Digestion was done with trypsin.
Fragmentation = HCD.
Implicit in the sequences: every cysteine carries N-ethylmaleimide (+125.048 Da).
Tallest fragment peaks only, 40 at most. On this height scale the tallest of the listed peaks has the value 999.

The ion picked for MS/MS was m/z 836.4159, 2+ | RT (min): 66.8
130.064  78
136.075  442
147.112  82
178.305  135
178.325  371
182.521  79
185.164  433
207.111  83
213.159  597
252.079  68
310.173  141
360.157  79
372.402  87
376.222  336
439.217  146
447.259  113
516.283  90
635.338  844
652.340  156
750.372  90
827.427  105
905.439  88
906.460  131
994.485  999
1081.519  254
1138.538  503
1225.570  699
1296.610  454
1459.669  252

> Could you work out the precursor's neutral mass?
1670.817 Da, i.e. (m/z − 1.00728) × 2.

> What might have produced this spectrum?
VLYASGSPFDPVEYK
Match probability: 0.99

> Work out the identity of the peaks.
136.08 is imm. Y | 147.11 is y(1) | 185.16 is a(2) | 213.16 is b(2) | 310.17 is y(2) | 360.16 is internal PFD | 376.22 is b(3) | 439.22 is y(3) | 447.26 is b(4) | 516.28 is b(5)-H2O | 635.34 is y(5) | 994.49 is y(8) | 1081.52 is y(9) | 1138.54 is y(10) | 1225.57 is y(11) | 1296.61 is y(12) | 1459.67 is y(13)

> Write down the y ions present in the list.
y1, y2, y3, y5, y8, y9, y10, y11, y12 and y13.